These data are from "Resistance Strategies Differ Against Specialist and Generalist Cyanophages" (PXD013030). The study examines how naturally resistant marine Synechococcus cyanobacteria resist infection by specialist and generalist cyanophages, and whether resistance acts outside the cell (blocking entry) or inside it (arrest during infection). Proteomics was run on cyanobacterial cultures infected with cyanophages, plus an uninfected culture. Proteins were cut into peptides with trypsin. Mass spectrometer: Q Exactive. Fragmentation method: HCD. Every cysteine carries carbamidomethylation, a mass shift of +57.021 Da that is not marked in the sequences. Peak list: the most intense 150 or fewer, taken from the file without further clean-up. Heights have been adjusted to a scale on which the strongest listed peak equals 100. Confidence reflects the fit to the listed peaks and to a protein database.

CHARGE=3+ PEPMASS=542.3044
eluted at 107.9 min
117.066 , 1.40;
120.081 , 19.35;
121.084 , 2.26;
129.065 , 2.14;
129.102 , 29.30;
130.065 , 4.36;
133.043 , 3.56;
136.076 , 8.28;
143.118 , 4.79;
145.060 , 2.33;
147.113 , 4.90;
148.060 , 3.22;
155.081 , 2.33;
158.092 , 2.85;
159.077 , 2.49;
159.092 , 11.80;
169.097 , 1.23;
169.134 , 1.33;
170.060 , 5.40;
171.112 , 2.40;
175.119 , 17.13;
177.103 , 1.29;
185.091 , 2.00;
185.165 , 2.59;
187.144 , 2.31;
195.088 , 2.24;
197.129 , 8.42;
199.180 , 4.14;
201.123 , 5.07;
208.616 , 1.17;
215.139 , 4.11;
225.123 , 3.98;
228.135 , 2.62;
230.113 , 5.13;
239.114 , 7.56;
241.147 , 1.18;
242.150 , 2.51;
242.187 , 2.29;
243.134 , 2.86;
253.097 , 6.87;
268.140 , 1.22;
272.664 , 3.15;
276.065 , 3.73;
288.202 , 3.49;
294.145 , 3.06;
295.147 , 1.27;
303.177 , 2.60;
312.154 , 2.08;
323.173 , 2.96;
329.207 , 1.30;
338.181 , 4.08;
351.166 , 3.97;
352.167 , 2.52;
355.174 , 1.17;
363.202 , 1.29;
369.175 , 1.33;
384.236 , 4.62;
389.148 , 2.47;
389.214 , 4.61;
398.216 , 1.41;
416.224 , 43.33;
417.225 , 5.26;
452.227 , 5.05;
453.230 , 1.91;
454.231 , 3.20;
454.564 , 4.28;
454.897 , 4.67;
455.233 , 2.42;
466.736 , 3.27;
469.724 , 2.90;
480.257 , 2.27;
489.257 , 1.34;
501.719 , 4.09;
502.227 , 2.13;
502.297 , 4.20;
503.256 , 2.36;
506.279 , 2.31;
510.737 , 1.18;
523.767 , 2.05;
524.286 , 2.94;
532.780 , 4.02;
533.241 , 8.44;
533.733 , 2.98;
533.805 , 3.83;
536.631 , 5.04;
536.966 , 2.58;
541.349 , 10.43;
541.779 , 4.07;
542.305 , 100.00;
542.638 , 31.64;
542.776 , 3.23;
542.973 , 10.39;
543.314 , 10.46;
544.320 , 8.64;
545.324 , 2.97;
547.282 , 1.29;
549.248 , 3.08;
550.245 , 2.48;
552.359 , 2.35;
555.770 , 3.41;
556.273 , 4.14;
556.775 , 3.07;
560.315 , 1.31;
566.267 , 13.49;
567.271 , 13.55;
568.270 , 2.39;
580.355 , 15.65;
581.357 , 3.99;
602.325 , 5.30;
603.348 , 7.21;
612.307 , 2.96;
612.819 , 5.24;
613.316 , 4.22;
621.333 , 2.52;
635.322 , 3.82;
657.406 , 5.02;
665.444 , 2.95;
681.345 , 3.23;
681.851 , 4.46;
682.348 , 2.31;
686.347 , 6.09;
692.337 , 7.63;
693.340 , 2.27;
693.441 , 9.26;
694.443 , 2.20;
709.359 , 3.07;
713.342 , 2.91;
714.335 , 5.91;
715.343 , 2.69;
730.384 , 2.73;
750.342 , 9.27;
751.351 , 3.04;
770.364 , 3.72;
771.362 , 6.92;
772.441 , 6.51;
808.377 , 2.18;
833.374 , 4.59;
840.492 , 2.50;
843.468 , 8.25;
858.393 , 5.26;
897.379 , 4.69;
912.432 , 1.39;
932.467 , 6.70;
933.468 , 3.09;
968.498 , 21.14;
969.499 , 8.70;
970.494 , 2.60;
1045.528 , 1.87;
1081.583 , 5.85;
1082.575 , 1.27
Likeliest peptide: QRVPVICDLKPSGR, 99%
Formula: C69H121N23O20S
Theoretical neutral mass: 1623.8879 Da
Error: +2.1 ppm
Bonds covered: 9 of 13
Observed mass: 1623.891 Da
Peak identities:
y1 +R	175.119
y4 +PSG	416.224
y4²⁺	208.616
y5²⁺ +K	272.664
y6 +L	657.406
y6²⁺	329.207
y7 +D	772.441
y8 +C	932.467
y8²⁺	466.736
y11²⁺ +PVI	621.333
b3 +QRV	384.236
b4²⁺ +P	241.147
b5 +V	580.355
b6 +I	693.441
b8 +CD	968.498
b9 +L	1081.583
y1-NH3	158.092
y4-H2O	398.216
y11-NH3²⁺	612.819
b2-NH3	268.140
b9-NH3²⁺	532.780
a5	552.359
a6	665.444
parent-NH3³⁺	536.631
parent³⁺	542.305
internal-ICD	389.148
Imm-C(cam)	133.043
y4 isotope	417.225
parent-NH3³⁺ isotope	536.966
parent³⁺ isotope	542.638
parent³⁺ 2nd isotope	542.973
b5 isotope	581.357
y11-NH3²⁺ isotope	613.316
b6 isotope	694.443
y8 isotope	933.468
b8 isotope	969.499
b8 2nd isotope	970.494